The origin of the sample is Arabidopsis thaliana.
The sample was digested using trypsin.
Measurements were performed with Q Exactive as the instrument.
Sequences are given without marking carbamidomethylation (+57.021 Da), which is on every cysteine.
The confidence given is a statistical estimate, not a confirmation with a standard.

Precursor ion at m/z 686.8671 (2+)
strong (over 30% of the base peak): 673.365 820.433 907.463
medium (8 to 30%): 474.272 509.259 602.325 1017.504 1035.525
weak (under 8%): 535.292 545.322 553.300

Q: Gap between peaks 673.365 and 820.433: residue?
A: Subtraction gives 147.068, which matches the residue mass of phenylalanine (F) (147.068).

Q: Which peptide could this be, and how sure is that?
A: [Gln->pyro-Glu]-QLLQSFAQELGR
Match probability: 0.99

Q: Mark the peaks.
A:
ion	m/z
y4	474.272
y5	602.325
y6	673.365
y7	820.433
y8	907.463
y9	1035.525
b5	553.300
y9-18^2	509.259
b5-18	535.292

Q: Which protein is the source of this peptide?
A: COP9 signalosome complex subunit 4 (CSN4, Q8L5U0), residues 56 to 67; it is shared, with other genes numbering 2.

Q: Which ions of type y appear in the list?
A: y4, y5, y6, y7, y8 and y9.